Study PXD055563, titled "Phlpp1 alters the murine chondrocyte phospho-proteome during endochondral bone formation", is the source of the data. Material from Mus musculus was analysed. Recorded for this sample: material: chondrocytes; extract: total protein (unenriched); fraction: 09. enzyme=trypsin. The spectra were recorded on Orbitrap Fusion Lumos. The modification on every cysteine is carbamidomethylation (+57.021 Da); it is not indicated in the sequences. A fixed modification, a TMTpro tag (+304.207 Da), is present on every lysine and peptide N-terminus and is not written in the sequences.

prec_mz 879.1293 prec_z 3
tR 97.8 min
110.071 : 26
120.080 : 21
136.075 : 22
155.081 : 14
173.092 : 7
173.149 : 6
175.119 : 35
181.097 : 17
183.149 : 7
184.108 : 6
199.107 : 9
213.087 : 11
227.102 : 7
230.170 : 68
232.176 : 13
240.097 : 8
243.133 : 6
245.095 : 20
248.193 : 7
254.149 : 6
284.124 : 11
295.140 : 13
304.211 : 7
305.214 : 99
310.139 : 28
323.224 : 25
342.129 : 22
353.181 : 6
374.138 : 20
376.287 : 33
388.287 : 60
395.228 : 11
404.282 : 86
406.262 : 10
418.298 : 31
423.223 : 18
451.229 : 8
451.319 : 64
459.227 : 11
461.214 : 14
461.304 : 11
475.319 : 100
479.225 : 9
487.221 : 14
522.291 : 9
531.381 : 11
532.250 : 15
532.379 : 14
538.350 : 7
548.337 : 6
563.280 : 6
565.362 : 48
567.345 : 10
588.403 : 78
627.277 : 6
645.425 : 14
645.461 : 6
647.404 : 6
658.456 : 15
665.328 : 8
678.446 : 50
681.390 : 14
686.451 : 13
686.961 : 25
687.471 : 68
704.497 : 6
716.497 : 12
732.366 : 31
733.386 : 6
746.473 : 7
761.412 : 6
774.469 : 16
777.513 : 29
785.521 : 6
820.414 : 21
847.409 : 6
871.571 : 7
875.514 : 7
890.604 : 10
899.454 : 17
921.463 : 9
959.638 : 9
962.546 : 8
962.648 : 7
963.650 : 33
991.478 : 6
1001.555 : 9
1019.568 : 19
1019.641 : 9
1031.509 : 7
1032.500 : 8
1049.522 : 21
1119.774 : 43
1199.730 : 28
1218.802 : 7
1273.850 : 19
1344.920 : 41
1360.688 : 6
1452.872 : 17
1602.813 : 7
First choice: LLNETSGPEDLIQTSSTEQLR (highly likely)
Calculated mass: 2634.3673 Da
Error: -0.5 ppm
Intensity explained: 17%
Bond coverage: 13 of 20
Taxon: Mus musculus
Order not shown by the fragments: P8-D10, S16-L20
Fragment assignments:
- 305.214: tag ion
- 175.119: y1
- 418.298: b1
- 820.414: y7
- 1049.522: y9
- 1019.568: b7
- 774.469: b4
- 645.425: b3
- 531.381: b2
- 1001.555: b7-H2O
- 921.463: y8
- 962.546: b6
- 1032.500: y9-NH3
- 746.473: a4
- 875.514: b5
- 1031.509: y9-H2O
- 1360.688: b10
- 733.386: y6
Probable second peptide in the scan: VAIVKPGVPM[Oxidation]EIVLNK (3+), giving y1 451.319, b2 475.319, y2 565.362, b3 588.403, y3 678.446, b4 687.471, y4 777.513, y6 1019.641, b5 1119.774, b7 1273.850